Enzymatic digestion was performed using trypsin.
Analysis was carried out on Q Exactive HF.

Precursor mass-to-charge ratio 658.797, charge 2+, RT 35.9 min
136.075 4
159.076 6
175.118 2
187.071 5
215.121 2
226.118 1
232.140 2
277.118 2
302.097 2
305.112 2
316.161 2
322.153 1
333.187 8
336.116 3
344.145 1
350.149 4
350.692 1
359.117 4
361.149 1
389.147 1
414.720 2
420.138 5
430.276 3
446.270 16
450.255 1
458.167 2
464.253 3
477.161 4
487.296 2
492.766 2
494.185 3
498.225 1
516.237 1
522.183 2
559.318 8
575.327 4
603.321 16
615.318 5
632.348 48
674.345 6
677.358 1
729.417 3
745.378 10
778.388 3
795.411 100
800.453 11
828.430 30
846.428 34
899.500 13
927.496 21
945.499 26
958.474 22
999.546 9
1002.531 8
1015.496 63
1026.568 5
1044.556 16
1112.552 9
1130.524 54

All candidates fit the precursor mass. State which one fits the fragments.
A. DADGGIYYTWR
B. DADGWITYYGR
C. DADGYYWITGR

C (DADGYYWITGR). Matched fragment ions of the b and y series: 7 for A, 8 for B and 13 for C.

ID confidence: very high
Assignments: 795.411 -> y6, 1015.496 -> y8, 1130.524 -> y9, 632.348 -> y5, 958.474 -> y7, 446.270 -> y4, 333.187 -> y3, 159.076 -> a2, 187.071 -> b2, 615.318 -> y5-NH3, 136.075 -> Y immonium, 350.149 -> internal YW, 359.117 -> b4, 778.388 -> y6-NH3, 494.185 -> a5, 336.116 -> internal DGY, 232.140 -> y2, 302.097 -> b3, 316.161 -> y3-NH3, 175.118 -> y1, 522.183 -> b5, 322.153 -> internal YW-CO